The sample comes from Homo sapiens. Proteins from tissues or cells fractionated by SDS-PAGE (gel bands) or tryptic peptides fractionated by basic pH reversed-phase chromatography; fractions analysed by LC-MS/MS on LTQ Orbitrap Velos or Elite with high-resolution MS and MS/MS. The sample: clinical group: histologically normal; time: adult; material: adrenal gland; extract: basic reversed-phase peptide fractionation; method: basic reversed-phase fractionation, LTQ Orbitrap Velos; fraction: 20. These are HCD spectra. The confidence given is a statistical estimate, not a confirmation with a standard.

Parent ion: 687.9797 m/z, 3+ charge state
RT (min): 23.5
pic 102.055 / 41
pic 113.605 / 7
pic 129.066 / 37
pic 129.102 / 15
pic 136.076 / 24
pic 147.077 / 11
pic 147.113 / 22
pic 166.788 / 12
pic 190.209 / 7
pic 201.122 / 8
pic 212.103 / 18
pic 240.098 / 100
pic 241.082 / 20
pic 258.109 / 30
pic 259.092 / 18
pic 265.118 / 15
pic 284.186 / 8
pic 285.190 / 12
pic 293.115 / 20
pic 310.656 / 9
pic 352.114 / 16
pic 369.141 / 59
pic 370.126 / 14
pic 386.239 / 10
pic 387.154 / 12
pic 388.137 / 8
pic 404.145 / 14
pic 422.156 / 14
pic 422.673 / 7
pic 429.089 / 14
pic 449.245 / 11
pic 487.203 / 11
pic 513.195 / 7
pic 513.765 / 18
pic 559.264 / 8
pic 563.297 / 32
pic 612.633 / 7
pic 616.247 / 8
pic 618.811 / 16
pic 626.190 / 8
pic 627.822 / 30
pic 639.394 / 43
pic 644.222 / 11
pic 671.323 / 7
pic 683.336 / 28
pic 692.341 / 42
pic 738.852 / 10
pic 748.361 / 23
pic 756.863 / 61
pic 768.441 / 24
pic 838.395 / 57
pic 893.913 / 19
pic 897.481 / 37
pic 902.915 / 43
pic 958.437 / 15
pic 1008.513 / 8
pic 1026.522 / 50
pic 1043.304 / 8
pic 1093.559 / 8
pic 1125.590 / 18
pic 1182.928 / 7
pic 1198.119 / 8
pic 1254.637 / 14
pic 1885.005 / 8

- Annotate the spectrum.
  102.055 is a1; 129.102 is y1-18; 136.076 is imm. Y; 147.113 is y1; 201.122 is y2-17; 240.098 is b2-18; 241.082 is b2-17; 258.109 is b2; 259.092 is internal-EE; 265.118 is internal-EY-28; 293.115 is internal-EY; 369.141 is b3-18; 370.126 is b3-17; 386.239 is y4; 387.154 is b3; 388.137 is internal-EEE; 404.145 is internal-EYE-18; 422.156 is internal-EYE; 449.245 is y8(2+); 487.203 is internal-EEEV; 513.765 is y9(2+); 559.264 is y14(3+); 563.297 is y10(2+); 618.811 is y11-18(2+); 627.822 is y11(2+); 639.394 is y6; 683.336 is y12-18(2+); 692.341 is y12(2+); 756.863 is y13(2+); 768.441 is y7; 838.395 is y14(2+); 893.913 is y15-18(2+); 897.481 is y8; 902.915 is y15(2+); 958.437 is y16-17(2+); 1008.513 is y9-18; 1026.522 is y9; 1125.590 is y10; 1254.637 is y11

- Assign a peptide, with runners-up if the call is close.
  EQEYEEEVEEEPRPAAK (confidence 0.99)